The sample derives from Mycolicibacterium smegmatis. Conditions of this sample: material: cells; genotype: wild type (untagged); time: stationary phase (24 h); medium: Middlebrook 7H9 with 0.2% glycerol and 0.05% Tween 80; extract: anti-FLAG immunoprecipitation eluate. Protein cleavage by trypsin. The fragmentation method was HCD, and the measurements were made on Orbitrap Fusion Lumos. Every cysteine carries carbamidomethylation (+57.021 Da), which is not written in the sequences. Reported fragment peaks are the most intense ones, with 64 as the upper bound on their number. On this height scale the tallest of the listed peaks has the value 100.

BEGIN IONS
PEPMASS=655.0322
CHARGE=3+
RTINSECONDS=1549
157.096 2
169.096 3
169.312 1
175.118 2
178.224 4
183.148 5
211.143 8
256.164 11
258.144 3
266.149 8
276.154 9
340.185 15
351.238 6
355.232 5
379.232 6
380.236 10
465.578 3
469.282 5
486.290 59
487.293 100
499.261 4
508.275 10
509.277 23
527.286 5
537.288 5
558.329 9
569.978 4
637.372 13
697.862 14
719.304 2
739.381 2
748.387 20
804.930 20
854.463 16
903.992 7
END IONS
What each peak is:
175.118  y1
697.862  y14^2
748.387  y15^2
804.930  y16^2
854.463  y17^2
569.978  y17^3
903.992  y18^2
157.096  b2
256.164  b3
355.232  b4
739.381  y15-18^2
Top hit: GVVVLTHGAGGNRDGALLTR - high, 90%
Chemical formula: C83H143N29O26 | Calculated mass: 1962.0759 Da | Matched intensity: 24% | Cleavages seen: 6 of 19 | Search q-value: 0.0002 | Taxon: Mycolicibacterium smegmatis | Observed mass: 1962.075 Da | Order not fixed by the main ion series: G1-V2, H7-T19